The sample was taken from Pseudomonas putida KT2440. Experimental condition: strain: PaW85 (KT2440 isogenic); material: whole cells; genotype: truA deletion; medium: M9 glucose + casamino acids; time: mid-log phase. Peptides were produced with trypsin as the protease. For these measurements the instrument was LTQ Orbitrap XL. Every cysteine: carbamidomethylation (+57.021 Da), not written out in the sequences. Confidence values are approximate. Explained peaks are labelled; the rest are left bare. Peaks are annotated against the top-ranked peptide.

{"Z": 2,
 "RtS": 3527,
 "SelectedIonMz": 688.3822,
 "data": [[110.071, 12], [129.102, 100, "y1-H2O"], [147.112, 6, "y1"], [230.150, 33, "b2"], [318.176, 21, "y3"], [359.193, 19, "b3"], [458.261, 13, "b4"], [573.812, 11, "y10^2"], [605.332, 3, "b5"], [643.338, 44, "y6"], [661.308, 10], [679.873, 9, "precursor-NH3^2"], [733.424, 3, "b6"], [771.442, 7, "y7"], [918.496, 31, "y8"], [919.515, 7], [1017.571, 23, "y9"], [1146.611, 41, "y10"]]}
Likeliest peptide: TKEVFKPLDGNK (99%)
Formula: C62H102N16O19
Theoretical neutral mass: 1374.7507 Da
Error: -0.6 ppm